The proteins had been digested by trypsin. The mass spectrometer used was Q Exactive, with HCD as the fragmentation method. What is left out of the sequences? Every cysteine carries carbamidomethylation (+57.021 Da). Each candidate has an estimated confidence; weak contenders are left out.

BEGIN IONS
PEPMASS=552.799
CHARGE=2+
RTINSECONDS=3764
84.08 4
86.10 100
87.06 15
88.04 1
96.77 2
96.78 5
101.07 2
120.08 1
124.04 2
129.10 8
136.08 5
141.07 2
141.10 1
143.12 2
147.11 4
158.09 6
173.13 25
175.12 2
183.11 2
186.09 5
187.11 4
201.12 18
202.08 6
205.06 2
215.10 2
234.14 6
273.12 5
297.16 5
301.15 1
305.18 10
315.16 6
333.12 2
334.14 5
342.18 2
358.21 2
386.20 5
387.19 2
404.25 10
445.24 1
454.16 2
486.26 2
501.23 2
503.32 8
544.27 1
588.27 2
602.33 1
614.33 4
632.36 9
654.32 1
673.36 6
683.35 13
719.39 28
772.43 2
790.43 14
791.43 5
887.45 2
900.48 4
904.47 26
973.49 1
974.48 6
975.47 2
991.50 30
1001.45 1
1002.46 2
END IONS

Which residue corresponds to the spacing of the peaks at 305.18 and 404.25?
Gap of 99.07 observed, consistent with residue mass 99.07 for valine (V).

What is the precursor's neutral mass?
1103.583 Da, found by subtracting 1.00728 from the m/z and multiplying the difference by 2.

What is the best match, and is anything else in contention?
{"ISNASEVVASK": 0.99}

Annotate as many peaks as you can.
immonium K-NH3 84.08 | immonium L/I 86.10 | immonium N 87.06 | y1-H2O 129.10 | y1 147.11 | internal NA-CO 158.09 | a2 173.13 | b2-H2O 183.11 | internal NA 186.09 | b2 201.12 | internal SN 202.08 | y2 234.14 | internal SNA 273.12 | b3-H2O 297.16 | y3 305.18 | b3 315.16 | a4 358.21 | b4 386.20 | internal ASEV 387.19 | y4 404.25 | y5 503.32 | y6 632.36 | y7 719.39 | y8-H2O 772.43 | y8 790.43 | y9-NH3 887.45 | y9 904.47 | y10-H2O 973.49 | y10-NH3 974.48 | y10 991.50

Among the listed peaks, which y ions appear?
y1, y2, y3, y4, y5, y6, y7, y8, y9 and y10.

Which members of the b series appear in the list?
b2, b3 and b4.